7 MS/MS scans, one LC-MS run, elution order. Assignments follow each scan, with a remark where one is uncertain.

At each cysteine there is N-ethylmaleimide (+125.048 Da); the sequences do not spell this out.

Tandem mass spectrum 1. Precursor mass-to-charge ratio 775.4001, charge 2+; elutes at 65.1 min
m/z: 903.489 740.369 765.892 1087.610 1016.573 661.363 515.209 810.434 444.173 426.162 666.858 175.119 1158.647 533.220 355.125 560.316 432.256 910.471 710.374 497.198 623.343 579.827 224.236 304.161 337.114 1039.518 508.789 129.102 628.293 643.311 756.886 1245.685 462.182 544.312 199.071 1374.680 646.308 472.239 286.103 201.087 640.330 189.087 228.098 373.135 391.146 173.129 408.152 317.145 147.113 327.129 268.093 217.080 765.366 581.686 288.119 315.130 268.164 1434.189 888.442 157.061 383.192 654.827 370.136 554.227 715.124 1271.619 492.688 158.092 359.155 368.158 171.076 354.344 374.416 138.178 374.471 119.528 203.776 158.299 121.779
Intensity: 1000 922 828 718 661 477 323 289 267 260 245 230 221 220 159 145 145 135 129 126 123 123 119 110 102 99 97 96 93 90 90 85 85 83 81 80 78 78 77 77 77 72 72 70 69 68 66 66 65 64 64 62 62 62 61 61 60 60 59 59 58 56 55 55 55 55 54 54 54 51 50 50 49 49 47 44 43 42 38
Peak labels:
y1: 175.119
y2: 304.161
y3: 432.256
y4: 560.316
y5: 661.363
y7: 903.489
y8: 1016.573
y8++: 508.789
y9: 1087.610
y9++: 544.312
y10: 1158.647
y10++: 579.827
y11: 1245.685
y11++: 623.343
y12++: 666.858
y13++: 710.374
b2: 217.080
b4: 391.146
b5: 462.182
b6: 533.220
b7: 646.308
b13: 1374.680
y1-NH3: 158.092
b2-H2O: 199.071
b3-H2O: 286.103
b4-H2O: 373.135
b5-H2O: 444.173
b6-H2O: 515.209
b7-H2O: 628.293
a2: 189.087
parent-H2O++: 765.892
int. SSAA: 317.145
int. EITQ: 472.239
Plausible peptides:
  ESSSAAIEITQKER isolated at M+1 (99%)
Chemical formula: C63H109N19O26

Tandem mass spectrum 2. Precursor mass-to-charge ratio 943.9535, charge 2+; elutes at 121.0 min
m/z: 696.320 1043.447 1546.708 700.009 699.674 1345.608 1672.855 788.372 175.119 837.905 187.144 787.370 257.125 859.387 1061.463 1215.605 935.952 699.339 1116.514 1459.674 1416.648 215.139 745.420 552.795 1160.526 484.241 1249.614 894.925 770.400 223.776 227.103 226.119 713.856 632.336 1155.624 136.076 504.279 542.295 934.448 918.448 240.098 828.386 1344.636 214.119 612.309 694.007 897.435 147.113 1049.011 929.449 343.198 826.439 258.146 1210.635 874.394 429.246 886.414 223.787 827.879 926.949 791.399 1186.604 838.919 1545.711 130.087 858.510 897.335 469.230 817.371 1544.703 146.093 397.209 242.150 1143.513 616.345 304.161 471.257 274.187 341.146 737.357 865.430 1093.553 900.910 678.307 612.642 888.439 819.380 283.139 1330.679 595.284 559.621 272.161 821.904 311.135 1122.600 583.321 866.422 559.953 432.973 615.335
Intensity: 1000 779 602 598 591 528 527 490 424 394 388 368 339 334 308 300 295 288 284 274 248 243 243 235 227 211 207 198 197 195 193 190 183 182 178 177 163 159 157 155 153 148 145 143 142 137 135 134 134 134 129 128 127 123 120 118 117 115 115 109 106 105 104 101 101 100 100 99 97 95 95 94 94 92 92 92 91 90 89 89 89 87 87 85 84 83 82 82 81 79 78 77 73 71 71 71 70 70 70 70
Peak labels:
y1: 147.113
y3: 397.209
y4: 484.241
y6: 696.320
y7: 859.387
y8: 1061.463
y9: 1160.526
y11: 1345.608
y12: 1416.648
y13: 1544.703
b2: 215.139
b3: 343.198
b4: 471.257
b5: 542.295
b8: 826.439
y1-NH3: 130.087
y6-H2O: 678.307
y8-H2O: 1043.447
y9-NH3: 1143.513
y14-H2O++: 827.879
a2: 187.144
int. QAG: 257.125
imm. Y: 136.076
y14-H2O++ iso1: 828.386
y13 iso1: 1545.711
Plausible peptides:
  TLQQAGQVW[+15.9949]YPDSSYK (90%)
Chemical formula: C85H123N21O28; Precursor mass error: +4.1 ppm

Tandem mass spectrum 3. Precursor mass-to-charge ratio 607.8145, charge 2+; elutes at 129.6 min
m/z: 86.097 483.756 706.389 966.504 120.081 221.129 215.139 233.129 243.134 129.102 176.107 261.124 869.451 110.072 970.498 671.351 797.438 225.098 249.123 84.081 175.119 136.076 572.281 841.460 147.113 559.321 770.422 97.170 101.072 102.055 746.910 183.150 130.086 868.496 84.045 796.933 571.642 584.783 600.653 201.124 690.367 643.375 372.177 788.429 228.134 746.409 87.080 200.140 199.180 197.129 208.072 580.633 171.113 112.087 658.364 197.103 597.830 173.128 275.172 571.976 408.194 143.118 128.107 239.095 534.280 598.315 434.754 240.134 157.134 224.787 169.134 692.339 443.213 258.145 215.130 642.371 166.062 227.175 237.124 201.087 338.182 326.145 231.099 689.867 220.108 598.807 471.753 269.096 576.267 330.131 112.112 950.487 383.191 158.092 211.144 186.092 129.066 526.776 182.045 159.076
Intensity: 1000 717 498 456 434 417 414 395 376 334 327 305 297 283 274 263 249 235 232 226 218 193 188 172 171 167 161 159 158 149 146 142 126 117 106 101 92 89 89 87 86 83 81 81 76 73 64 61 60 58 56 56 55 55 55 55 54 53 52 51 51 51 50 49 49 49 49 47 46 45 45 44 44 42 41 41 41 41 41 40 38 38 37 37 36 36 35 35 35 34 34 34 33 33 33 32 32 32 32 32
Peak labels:
y1: 175.119
y2: 338.182
y4: 572.281
y5: 671.351
y6: 770.422
y7: 841.460
y8: 970.498
b2: 243.134
b3: 372.177
b4: 443.213
y1-NH3: 158.092
a2: 215.139
int. EEA: 330.131
imm. E-H2O: 84.045
imm. L/I: 86.097
imm. E: 102.055
imm. R-NH3: 112.087
imm. F: 120.081
imm. Y: 136.076
Plausible peptides:
  LEEAVVSFYR isolated at M+2 (90%)
Chemical formula: C56H85N13O17

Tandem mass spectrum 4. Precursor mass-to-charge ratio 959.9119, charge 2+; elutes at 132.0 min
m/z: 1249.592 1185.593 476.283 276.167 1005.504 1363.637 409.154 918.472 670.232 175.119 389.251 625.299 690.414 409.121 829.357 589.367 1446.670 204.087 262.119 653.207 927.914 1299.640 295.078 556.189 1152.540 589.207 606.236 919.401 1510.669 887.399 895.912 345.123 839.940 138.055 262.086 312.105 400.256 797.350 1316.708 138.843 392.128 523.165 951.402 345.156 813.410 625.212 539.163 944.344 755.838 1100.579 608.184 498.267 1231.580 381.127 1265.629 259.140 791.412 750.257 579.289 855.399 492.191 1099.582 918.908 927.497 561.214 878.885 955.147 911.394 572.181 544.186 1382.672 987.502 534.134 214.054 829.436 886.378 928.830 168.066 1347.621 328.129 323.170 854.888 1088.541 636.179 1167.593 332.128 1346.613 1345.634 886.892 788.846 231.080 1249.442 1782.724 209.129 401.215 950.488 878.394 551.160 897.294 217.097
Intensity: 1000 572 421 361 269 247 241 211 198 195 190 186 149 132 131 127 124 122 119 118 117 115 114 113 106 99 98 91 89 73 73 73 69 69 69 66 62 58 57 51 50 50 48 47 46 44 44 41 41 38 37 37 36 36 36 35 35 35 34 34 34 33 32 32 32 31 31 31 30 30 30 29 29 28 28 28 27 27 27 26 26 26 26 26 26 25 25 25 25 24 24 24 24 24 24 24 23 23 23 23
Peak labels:
y1: 175.119
y2: 276.167
y3: 389.251
y4: 476.283
y5: 589.367
y6: 690.414
y7: 918.472
y8: 1005.504
y9: 1152.540
y10: 1249.592
y10++: 625.299
y11: 1363.637
y13++: 829.357
y14++: 886.378
b2: 262.119
b4: 556.189
b5: 670.232
y2-NH3: 259.140
y8-H2O: 987.502
y9-CH4SO: 1088.541
y10-CH4SO: 1185.593
y10-H2O: 1231.580
y11-CH4SO: 1299.640
y11-H2O: 1345.634
y11-NH3: 1346.613
b4-NH3: 539.163
b5-NH3: 653.207
b6-NH3: 750.257
b7-NH3: 897.294
parent-CH4SO++: 927.914
parent-NH3++: 951.402
int. MM[+31.9898]: 295.078
int. PM[+15.9949]S: 332.128
int. NMM[+31.9898]: 409.121
int. NMM[+31.9898]N: 523.165
y11-NH3 iso1: 1347.621
Plausible peptides:
  FNMM[+31.9898]NPM[+15.9949]SCTLSITR (80%)
  FNM[+31.9898]MNPM[+15.9949]SCTLSITR (10%)
Too few site-determining ions to place the modification firmly.

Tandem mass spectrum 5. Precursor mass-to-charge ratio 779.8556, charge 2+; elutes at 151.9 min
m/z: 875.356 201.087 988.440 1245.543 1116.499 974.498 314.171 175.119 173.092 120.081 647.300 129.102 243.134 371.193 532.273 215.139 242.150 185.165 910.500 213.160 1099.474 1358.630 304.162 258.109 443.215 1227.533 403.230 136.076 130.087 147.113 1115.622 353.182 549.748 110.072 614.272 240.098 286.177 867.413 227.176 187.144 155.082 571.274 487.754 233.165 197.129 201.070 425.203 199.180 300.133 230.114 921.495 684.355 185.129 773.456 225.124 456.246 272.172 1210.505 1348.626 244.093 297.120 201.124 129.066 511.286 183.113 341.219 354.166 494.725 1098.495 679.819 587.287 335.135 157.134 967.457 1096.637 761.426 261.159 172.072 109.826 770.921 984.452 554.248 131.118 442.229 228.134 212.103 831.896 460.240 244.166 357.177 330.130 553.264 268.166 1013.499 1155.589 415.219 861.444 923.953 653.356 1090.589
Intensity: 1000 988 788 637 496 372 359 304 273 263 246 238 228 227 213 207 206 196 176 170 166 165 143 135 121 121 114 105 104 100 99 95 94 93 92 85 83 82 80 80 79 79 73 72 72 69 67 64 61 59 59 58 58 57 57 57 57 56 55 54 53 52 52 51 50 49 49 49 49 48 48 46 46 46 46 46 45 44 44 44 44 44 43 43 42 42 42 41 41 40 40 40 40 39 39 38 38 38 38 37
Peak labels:
y1: 175.119
y2: 304.162
y3: 403.230
y4: 532.273
y5: 647.300
y6: 875.356
y7: 988.440
y7++: 494.725
y8: 1116.499
y9: 1245.543
y10: 1358.630
y10++: 679.819
b2: 201.087
b3: 314.171
b4: 443.215
b5: 571.274
b6: 684.355
y8-H2O: 1098.495
y8-NH3: 1099.474
y8-H2O++: 549.748
y9-H2O: 1227.533
y9-H2O++: 614.272
b4-H2O: 425.203
b5-H2O: 553.264
b5-NH3: 554.248
a2: 173.092
a3: 286.177
a4: 415.219
int. EI-CO: 215.139
int. EI-H2O: 225.124
int. Q[+0.9840]Q-CO: 230.114
int. QL: 242.150
int. EI: 243.134
int. Q[+0.9840]Q: 258.109
int. IQ[+0.9840]Q: 371.193
Plausible peptides:
  AEIQ[+0.9840]QLCDEVER (99%)
Chemical formula: C64H103N17O26S; Precursor mass error: -0.9 ppm

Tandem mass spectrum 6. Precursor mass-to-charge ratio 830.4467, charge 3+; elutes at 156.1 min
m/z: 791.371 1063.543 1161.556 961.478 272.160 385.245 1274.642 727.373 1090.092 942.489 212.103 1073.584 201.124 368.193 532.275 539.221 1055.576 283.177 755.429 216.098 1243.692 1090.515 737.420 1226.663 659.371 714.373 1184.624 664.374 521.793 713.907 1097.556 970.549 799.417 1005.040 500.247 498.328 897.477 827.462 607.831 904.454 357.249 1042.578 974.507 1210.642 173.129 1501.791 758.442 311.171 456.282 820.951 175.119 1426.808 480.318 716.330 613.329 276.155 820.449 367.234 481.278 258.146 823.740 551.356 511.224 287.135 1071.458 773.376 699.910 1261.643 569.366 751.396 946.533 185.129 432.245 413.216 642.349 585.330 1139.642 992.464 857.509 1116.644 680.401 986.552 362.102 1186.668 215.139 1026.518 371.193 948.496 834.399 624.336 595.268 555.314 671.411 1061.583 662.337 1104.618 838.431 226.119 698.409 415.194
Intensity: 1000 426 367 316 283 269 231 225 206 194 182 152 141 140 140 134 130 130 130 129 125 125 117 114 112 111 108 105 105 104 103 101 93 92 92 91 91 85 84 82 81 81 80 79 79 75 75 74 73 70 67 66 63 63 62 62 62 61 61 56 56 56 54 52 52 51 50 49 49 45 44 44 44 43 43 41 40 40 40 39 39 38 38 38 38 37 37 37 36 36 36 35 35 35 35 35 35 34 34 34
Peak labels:
y2: 276.155
y7: 838.431
y9: 1063.543
y9++: 532.275
y13: 1501.791
y13++: 751.396
y16++: 948.496
y17++: 1005.040
y18++: 1061.583
y19++: 1090.092
b3: 212.103
b4: 311.171
b5: 368.193
b6: 481.278
b12++: 607.831
b13++: 664.374
b14: 1426.808
b14++: 713.907
y2-H2O: 258.146
b10-H2O: 970.549
a4: 283.177
int. SLA: 272.160
Plausible peptides:
  [+26.0157]-GGAVGILEKHPELVPQYQSLAEK (70%)

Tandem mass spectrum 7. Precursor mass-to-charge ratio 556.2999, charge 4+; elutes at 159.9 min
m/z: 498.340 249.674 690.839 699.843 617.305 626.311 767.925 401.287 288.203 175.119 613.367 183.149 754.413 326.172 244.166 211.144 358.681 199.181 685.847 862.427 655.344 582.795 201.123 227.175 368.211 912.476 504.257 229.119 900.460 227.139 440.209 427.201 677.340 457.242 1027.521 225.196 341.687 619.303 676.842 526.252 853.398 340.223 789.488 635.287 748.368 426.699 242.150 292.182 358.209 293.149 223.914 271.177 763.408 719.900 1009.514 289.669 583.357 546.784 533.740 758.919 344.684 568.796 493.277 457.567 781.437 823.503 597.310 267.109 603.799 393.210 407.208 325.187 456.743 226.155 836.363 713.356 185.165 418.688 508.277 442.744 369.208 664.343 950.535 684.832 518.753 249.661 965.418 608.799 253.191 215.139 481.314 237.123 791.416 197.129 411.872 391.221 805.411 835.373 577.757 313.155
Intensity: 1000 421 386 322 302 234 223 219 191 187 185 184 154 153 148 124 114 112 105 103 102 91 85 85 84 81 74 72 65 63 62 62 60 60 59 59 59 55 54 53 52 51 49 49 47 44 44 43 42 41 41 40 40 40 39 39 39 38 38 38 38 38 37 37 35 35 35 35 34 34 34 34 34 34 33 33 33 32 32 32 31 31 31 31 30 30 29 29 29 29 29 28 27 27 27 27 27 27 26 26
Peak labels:
y1: 175.119
y2: 288.203
y3: 401.287
y4: 498.340
y4++: 249.674
y5: 613.367
y7: 823.503
b2: 227.175
b4: 493.277
b6: 664.343
b7: 763.408
b9: 1027.521
b10++: 582.795
b11++: 626.311
b12++: 699.843
b13++: 748.368
b15++: 862.427
y2-NH3: 271.177
y4-NH3: 481.314
b9-H2O: 1009.514
b11-H2O++: 617.305
b12-H2O++: 690.839
a2: 199.181
int. PL-CO: 183.149
int. VT: 201.123
int. PL: 211.144
int. LD: 229.119
int. EH: 267.109
int. PLD: 326.172
Plausible peptides:
  LLEHNGVTYHSFPLDPIIR isolated at M+1 (99%)
Chemical formula: C103H157N27O28

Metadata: The sample material stems from Drosophila melanogaster. The sample: strain: S2R+; material: cells; genotype: control knockdown (lacZ dsRNA). The protease here was trypsin. The fragmentation method was HCD, and the measurements were made on Q Exactive Plus.